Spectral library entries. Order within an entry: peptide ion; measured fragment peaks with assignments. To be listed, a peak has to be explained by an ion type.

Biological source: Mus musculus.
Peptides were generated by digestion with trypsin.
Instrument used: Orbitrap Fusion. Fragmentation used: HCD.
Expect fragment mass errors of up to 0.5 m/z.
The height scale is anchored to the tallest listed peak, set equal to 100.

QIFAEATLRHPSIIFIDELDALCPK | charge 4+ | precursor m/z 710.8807
BEGIN PEAKS
120.24 : 38 imm F
129.12 : 39 y1-H2O
214.16 : 42 a2
242.19 : 17 b2
244.16 : 68 y2
347.22 : 55 y3
372.22 : 10 b3-NH3
460.27 : 20 y4 or b4
531.32 : 32 y5
646.42 : 100 y6
647.43 : 29 y6 M+1
676.60 : 30 b12++
724.15 : 80 b13-H2O++
733.05 : 50 b13++
789.68 : 83 b14++
862.84 : 44 b15++
888.52 : 29 y8
977.21 : 54 b17++
1003.54 : 72 y9
1004.53 : 41 y9 M+1
1041.77 : 38 b18++
1116.60 : 26 y10
1117.66 : 15 y10 M+1
1156.05 : 12 b20++
1167.67 : 11 b10
1263.64 : 15 y11
END PEAKS
Match confidence: very strong